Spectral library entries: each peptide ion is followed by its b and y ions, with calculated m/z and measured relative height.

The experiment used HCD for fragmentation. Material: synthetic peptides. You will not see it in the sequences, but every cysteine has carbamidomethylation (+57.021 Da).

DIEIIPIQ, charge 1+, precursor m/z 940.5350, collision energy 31
358.161 | 100% "b3"; 357.213 | 64% "y3"; 471.245 | 42% "b4"; 147.076 | 26% "y1";
229.118 | 19% "b2"; 470.297 | 8% "y4"; 260.160 | 6% "y2"

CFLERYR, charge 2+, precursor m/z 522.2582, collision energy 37
308.106 | 100% "b2"; 175.119 | 94% "y1"; 338.182 | 50% "y2"; 706.334 | 38% "b5";
736.410 | 33% "y5"; 421.190 | 31% "b3"; 442.243 | 31% "y6^2"; 494.283 | 21% "y3";
623.326 | 15% "y4"; 869.397 | 15% "b6"; 368.709 | 12% "y5^2"; 312.167 | 8% "y4^2";
883.478 | 8% "y6"; 550.233 | 6% "b4"

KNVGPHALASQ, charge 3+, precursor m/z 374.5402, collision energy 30
352.696 | 100% "b7^2"; 317.177 | 99% "b6^2"; 147.076 | 54% "y1"; 409.238 | 36% "b8^2";
444.756 | 13% "b9^2"; 704.384 | 13% "b7"; 633.347 | 10% "b6"; 496.288 | 7% "b5";
488.272 | 6% "b10^2"; 234.108 | 5% "y2"; 399.235 | 5% "b4"; 342.214 | 3% "b3";
243.145 | 2% "b2"; 817.468 | 2% "b8"; 888.505 | 2% "b9"

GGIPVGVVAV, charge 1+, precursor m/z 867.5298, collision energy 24
640.403 | 100% "y7"; 679.414 | 90% "b8"; 580.345 | 73% "b7"; 750.451 | 57% "b9";
424.255 | 9% "b5"; 481.277 | 7% "b6"; 444.282 | 5% "y5"; 753.487 | 3% "y8";
325.187 | 2% "b4"; 288.192 | 1% "y3"

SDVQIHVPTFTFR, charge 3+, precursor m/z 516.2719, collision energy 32
768.404 | 100% "y6"; 203.066 | 32% "b2"; 867.472 | 20% "y7"; 672.875 | 17% "y11^2";
384.706 | 15% "y6^2"; 570.303 | 15% "y4"; 1004.531 | 15% "y8"; 671.351 | 13% "y5";
423.235 | 10% "y3"; 502.769 | 10% "y8^2"; 680.336 | 9% "b6"; 175.119 | 6% "y1";
302.135 | 6% "b3"; 559.311 | 6% "y9^2"; 730.388 | 6% "y12^2"; 340.672 | 4% "b6^2";
430.193 | 4% "b4"; 623.341 | 4% "y10^2"; 779.405 | 4% "b7"; 1117.615 | 4% "y9";
322.187 | 3% "y2"; 543.277 | 3% "b5"; 434.240 | 1% "y7^2"

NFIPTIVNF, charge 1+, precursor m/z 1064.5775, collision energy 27
690.382 | 100% "y6"; 375.203 | 47% "b3"; 262.119 | 24% "b2"; 686.387 | 10% "b6";
785.456 | 9% "b7"; 573.303 | 8% "b5"; 803.466 | 8% "y7"; 280.129 | 5% "y2";
379.198 | 5% "y3"; 492.282 | 3% "y4"; 472.255 | 2% "b4"; 899.499 | 1% "b8"

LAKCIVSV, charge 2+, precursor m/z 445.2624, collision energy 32
205.118 | 100% "y2"; 118.086 | 38% "y1"; 586.338 | 38% "b5"; 473.254 | 30% "b4";
685.407 | 18% "b6"; 185.128 | 10% "b2"; 705.396 | 10% "y6"; 776.433 | 7% "y7";
313.223 | 6% "b3"; 772.439 | 4% "b7"; 386.723 | 3% "b7^2"; 293.673 | 2% "b5^2";
304.187 | 2% "y3"

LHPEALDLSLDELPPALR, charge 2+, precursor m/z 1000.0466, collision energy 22
874.975 | 100% "y16^2"; 251.150 | 64% "b2"; 553.346 | 56% "y5"; 1748.943 | 44% "y16";
1446.747 | 28% "b13"; 1110.615 | 14% "y10"; 1338.726 | 14% "y12"; 889.478 | 13% "b8";
910.499 | 9% "y8"; 943.505 | 9% "y17^2"; 661.367 | 8% "b6"; 776.394 | 8% "b7";
1223.699 | 8% "y11"; 666.430 | 7% "y6"; 795.472 | 7% "y7"; 1333.663 | 6% "b12";
175.119 | 5% "y1"; 548.283 | 5% "b5"; 976.510 | 5% "b9"; 456.293 | 4% "y4";
1023.583 | 4% "y9"; 1451.810 | 4% "y13"; 288.203 | 3% "y2"; 477.246 | 3% "b4";
1204.621 | 3% "b11"

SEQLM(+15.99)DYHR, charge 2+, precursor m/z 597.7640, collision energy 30
737.304 | 100% "y5"; 850.388 | 90% "y6"; 345.140 | 74% "b3"; 590.268 | 72% "y4";
217.082 | 65% "b2"; 475.241 | 45% "y3"; 978.446 | 45% "y7"; 489.727 | 43% "y7^2";
175.119 | 41% "y1"; 312.178 | 37% "y2"; 458.225 | 24% "b4"; 425.697 | 11% "y6^2";
554.248 | 10% "y8^2"; 720.287 | 9% "b6"; 369.155 | 4% "y5^2"; 605.260 | 4% "b5";
1020.409 | 4% "b8"